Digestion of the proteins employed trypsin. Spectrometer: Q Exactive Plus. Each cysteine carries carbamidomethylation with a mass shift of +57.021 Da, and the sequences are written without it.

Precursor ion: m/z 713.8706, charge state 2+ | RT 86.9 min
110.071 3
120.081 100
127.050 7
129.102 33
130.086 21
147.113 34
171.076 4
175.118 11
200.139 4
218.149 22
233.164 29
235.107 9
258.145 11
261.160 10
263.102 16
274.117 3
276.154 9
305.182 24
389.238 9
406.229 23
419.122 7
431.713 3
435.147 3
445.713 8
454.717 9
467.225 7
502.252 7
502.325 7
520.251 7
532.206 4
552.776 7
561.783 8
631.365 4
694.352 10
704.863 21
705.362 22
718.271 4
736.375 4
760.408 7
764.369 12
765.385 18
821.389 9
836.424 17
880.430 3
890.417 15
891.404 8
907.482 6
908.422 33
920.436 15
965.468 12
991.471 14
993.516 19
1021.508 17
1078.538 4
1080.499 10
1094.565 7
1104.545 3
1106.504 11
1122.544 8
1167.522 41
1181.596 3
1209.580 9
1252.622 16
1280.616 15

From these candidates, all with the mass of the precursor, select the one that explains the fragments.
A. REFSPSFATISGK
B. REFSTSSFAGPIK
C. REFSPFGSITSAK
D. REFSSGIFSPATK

Candidate C: REFSPFGSITSAK. Matched b and y ions stand at 4 for A, 5 for B, 15 for C and 4 for D.

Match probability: 0.99
What each peak is: 147.113 is y1, 218.149 is y2, 305.182 is y3, 406.229 is y4, 907.482 is y9, 520.251 is b4, 764.369 is b6, 821.389 is b7, 908.422 is b8, 454.717 is b8^2, 1021.508 is b9, 1122.544 is b10, 561.783 is b10^2, 1209.580 is b11, 1280.616 is b12, 129.102 is y1-H2O, 130.086 is y1-NH3, 200.139 is y2-H2O, 1252.622 is y12-H2O, 890.417 is b8-H2O, 891.404 is b8-NH3, 445.713 is b8-H2O^2, 502.252 is b9-H2O^2, 1104.545 is b10-H2O, 552.776 is b10-H2O^2, 736.375 is a6, 880.430 is a8, 993.516 is a9, 1094.565 is a10, 1181.596 is a11, 704.863 is precursor-H2O^2, 705.362 is precursor-NH3^2, 235.107 is FS internal, 258.145 is GSI internal, 120.081 is imm F